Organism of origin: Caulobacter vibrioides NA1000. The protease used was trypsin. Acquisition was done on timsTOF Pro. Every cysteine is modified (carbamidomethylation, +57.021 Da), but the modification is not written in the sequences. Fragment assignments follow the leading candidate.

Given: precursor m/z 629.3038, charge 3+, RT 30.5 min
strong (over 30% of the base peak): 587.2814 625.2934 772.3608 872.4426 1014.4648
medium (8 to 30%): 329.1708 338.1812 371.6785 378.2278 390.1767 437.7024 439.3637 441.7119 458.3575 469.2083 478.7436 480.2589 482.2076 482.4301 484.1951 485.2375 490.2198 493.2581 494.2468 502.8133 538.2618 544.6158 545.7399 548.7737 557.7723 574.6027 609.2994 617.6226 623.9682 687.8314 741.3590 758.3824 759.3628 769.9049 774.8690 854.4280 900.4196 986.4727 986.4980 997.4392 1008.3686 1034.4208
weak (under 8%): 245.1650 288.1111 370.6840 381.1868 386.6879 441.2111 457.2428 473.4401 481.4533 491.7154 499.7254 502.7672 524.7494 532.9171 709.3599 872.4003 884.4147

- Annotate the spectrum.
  [(338.1812, "y2 +YR"), (538.2618, "y4 +AE"), (625.2934, "y5 +S"), (772.3608, "y6 +F"), (386.6879, "y6++"), (900.4196, "y7 +Q"), (1014.4648, "y8 +N"), (587.2814, "b5"), (759.3628, "b7 +AT"), (872.4426, "b8 +L"), (986.4980, "b9 +N"), (557.7723, "b10++ +Q"), (774.8690, "b14++"), (441.7119, "y7-H2O++"), (997.4392, "y8-NH3"), (441.2111, "b4-NH3"), (741.3590, "b7-H2O"), (854.4280, "b8-H2O"), (485.2375, "b9-NH3++"), (548.7737, "b10-H2O++"), (390.1767, "int NQF"), (457.2428, "int TLNQ")]

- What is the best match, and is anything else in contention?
  1) DRVSQ(deam)ATLNQFSAEYR	0.85

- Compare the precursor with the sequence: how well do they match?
  The calculated m/z equals 629.3061; accordingly, the error equals -3.7 ppm.

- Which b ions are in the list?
  b5, b7, b8, b9, b10 and b14.